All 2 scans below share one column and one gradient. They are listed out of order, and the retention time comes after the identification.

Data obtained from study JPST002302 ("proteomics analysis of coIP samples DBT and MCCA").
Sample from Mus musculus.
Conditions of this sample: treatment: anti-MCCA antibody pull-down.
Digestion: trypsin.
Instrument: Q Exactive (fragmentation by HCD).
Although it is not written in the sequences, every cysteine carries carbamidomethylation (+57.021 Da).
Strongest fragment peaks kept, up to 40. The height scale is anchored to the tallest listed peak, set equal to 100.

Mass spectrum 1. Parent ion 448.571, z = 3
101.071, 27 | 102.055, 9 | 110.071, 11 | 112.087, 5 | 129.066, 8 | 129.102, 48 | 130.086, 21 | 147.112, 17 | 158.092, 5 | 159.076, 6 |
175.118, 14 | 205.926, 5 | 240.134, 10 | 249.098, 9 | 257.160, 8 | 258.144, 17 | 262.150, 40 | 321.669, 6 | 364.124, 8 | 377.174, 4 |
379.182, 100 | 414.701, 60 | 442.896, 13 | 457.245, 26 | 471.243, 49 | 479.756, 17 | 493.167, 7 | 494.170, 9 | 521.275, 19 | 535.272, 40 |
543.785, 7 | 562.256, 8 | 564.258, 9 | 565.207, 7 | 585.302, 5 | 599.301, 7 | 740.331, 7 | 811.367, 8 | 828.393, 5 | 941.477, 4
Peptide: RRAEEN[Deamidated]ALQQK
ID confidence: 0.98
Peak annotations: [(147.112, "y1"), (321.669, "b5++"), (379.182, "b6++"), (828.393, "b7"), (414.701, "b7++"), (941.477, "b8"), (471.243, "b8++"), (535.272, "b9++"), (599.301, "b10++"), (129.102, "y1-H2O"), (130.086, "y1-NH3"), (257.160, "y2-H2O"), (258.144, "y2-NH3"), (585.302, "y10-H2O++"), (740.331, "b6-NH3"), (811.367, "b7-NH3"), (442.896, "precursor-NH3+++"), (101.071, "imm. Q"), (102.055, "imm. E"), (112.087, "imm. R-NH3")]
tR = 5.7 min

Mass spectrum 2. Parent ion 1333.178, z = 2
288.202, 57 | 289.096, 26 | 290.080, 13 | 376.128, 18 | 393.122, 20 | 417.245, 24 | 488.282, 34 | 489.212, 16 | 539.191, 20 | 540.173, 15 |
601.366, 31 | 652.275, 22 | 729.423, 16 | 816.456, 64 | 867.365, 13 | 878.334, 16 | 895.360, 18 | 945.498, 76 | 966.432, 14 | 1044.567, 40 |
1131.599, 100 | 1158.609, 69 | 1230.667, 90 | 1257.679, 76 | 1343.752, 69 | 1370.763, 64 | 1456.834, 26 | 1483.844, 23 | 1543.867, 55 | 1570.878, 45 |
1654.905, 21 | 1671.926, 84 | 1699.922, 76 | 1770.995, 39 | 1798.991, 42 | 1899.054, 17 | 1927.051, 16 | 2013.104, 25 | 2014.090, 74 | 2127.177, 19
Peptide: YSCQLN[Deamidated]QVQSLIVSVESQLAEIR
ID confidence: 0.85
Lower-ranked matches: YSCQLNQ[Deamidated]VQSLIVSVESQLAEIR, probability 0.15
The site of the modification is ambiguous.
Peak annotations, assuming the first: [(288.202, "y2"), (417.245, "y3"), (488.282, "y4"), (601.366, "y5"), (729.423, "y6"), (816.456, "y7"), (945.498, "y8"), (1044.567, "y9"), (1131.599, "y10"), (1230.667, "y11"), (1343.752, "y12"), (1456.834, "y13"), (1543.867, "y14"), (1671.926, "y15"), (1770.995, "y16"), (1899.054, "y17"), (2014.090, "y18"), (2127.177, "y19"), (539.191, "b4"), (652.275, "b5"), (895.360, "b7"), (1654.905, "y15-NH3"), (393.122, "b3-H2O"), (878.334, "b7-NH3"), (867.365, "a7"), (289.096, "internal CQ"), (376.128, "internal SCQ"), (489.212, "internal SCQL")]
tR = 42.9 min